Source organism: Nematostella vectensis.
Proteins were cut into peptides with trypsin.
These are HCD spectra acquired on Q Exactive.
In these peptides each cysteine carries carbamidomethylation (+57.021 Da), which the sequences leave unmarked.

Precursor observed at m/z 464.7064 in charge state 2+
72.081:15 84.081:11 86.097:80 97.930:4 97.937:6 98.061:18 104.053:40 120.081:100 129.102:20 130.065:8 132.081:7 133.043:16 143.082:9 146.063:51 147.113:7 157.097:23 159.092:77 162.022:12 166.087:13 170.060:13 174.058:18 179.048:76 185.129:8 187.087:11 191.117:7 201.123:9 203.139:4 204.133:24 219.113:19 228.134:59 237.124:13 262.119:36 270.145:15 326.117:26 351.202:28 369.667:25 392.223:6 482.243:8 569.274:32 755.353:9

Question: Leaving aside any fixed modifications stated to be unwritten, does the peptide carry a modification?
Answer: Yes, it carries acetylation on the N-terminus.

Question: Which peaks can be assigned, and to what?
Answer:
120.081,immonium F
159.092,immonium W
146.063,a1
104.053,immonium M
569.274,y5
351.202,y3
369.667,y6-NH3++
204.133,y2
129.102,y1-H2O
174.058,b1
84.081,immonium K-NH3
755.353,y6
482.243,y4
147.113,y1

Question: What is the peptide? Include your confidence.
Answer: [Acetyl]-MWSMFGK
Estimated probability: 99%